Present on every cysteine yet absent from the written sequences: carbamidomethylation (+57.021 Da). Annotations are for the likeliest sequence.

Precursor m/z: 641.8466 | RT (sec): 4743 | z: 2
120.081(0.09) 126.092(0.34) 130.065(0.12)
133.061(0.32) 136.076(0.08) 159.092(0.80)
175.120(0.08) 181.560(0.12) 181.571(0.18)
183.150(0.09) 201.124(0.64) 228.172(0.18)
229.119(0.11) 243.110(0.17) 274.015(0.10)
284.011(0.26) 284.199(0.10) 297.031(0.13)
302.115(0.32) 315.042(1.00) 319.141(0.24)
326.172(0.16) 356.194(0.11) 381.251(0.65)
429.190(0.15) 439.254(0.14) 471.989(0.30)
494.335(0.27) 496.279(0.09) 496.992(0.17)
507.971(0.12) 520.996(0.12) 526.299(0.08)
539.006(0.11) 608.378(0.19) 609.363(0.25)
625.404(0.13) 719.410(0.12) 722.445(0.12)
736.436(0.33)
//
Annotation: 126.09 -> K(ac)-NH3 immonium; 133.06 -> y1; 159.09 -> W immonium; 201.12 -> a2; 229.12 -> b2; 302.12 -> y2-NH3; 319.14 -> y2; 326.17 -> b3; 356.19 -> int LNQ; 381.25 -> int PLK[+42.0106]; 429.19 -> y3-H2O; 439.25 -> b4; 494.34 -> int LPLK[+42.0106]; 526.30 -> int K[+42.0106]LNQ; 608.38 -> int PLK[+42.0106]LN; 609.36 -> b5; 722.45 -> b6; 736.44 -> int PLK[+42.0106]LNQ
Candidate: DLPLK[+42.0106]LNQWN
Conf.: 0.99
Modifications: acetylation on K5
Formula: C59H91N15O17
Error: +5.4 ppm
Backbone bonds with an ion: 7 of 9
Protein match: Putative proline--tRNA ligase YHR020W (YHR020W, P38708)
Protein's organism: Saccharomyces cerevisiae
Observed mass: 1281.679 Da
Residues whose order the peaks leave open: D1-L2, N7-Q8

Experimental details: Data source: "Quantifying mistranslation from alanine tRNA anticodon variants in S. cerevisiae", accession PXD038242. Sample from Saccharomyces cerevisiae. Sample details: material: cells; medium: medium lacking leucine and uracil. Peptides were produced with trypsin as the protease. Fragmentation by HCD; spectra measured on Orbitrap Eclipse.